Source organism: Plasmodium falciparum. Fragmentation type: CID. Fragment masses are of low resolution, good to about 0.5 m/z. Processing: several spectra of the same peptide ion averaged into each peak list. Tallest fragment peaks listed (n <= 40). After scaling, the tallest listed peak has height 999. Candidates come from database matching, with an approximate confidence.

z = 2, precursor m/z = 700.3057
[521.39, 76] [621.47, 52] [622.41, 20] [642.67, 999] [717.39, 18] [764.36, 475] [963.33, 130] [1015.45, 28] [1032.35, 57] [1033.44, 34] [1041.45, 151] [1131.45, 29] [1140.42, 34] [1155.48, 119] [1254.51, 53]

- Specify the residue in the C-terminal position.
  K = lysine.

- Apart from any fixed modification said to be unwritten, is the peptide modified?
  Yes. Present: phosphorylation on S3.

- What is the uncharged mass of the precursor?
  The neutral mass is 1398.597 Da, from (m/z − 1.00728) × 2.

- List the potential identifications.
  RLS(ph)FYDNYNK (99%)

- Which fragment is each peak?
  764.36  b(6)-H3PO4
963.33  y(7)
1032.35  y(8)-H3PO4
1033.44  y(8)-H3PO4 isotope
1041.45  b(8)-H3PO4
1155.48  b(9)-H3PO4

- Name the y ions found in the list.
  y7.

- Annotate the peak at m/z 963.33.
  The peak at m/z 963.33 comes from y(7), that is, the last 7 residues (FYDNYNK), charge 1+.